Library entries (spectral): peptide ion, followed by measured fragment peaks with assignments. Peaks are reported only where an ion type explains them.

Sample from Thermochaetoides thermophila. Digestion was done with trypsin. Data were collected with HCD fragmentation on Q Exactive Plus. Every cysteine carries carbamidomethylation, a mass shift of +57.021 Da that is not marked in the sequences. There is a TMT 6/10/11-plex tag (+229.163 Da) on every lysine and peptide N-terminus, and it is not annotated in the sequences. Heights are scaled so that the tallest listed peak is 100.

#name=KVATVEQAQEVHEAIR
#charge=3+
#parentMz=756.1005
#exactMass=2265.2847
m/e	RA	assignment
175.119	29.2	y1
343.751	11.1	b2^2
359.239	23.6	y3
379.269	27.1	b3^2
429.793	47.9	b4^2
479.328	36.3	b5^2
488.282	21.1	y4
543.849	76.7	b6^2
607.878	92.2	b7^2
625.340	43.4	y5
643.397	55.1	b8^2
707.427	32.8	b9^2
724.410	36.8	y6
750.097	31.8	p-H2O^3
750.428	100.0	p-NH3^3
771.946	50.2	b10^2
821.481	20.2	b11^2
853.454	53.6	y7
858.581	14.9	b4
954.531	14.2	b13^2
957.648	12.1	b5
981.510	47.7	y8
1046.587	12.8	b15^2
1052.547	53.3	y9
1086.692	20.4	b6
1180.605	23.0	y10
1309.649	23.9	y11
Assignment confidence: 0.99

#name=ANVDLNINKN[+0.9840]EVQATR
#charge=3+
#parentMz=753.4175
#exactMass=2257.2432
m/e	RA	assignment
175.119	25.1	y1
230.170	57.6	whole tag
301.206	13.1	b1
514.318	8.6	b3
574.329	16.8	y5
629.344	64.7	b4
645.356	10.6	y9^2
703.372	96.5	y6
720.931	24.6	b9^2
742.428	14.2	b5
747.419	26.0	p-H2O^3
747.750	40.1	p-NH3^3
758.915	9.7	y11^2
778.444	100.0	b10^2
815.458	59.2	y12^2
818.398	27.7	y7
842.966	28.6	b11^2
856.471	26.0	b6
872.974	8.2	y13^2
892.504	8.2	b12^2
956.526	15.9	b13^2
979.529	22.7	y15^2
Assignment confidence: 0.99

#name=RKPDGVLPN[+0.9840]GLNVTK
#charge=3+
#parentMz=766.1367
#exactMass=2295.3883
m/e	RA	assignment
230.170	19.2	whole tag
376.274	19.6	y1
469.792	5.3	b4-NH3^2
477.322	16.8	y2
478.306	55.7	b4^2
536.812	22.3	y8^2
556.353	11.7	b6^2
576.389	6.1	y3
604.381	4.4	b7-NH3^2
612.894	28.6	b7^2
661.420	4.9	b8^2
690.433	9.0	y4
710.418	6.4	b9-NH3^2
718.933	100.0	b9^2
760.133	14.6	p-H2O^3
760.462	29.4	p-NH3^3
860.538	72.8	y6
861.008	4.5	b12^2
955.615	5.6	b4
975.567	10.7	y7
1072.619	28.4	y8
1196.787	7.1	a7
1224.783	9.5	b7
1341.790	14.0	y11
Assignment confidence: 0.99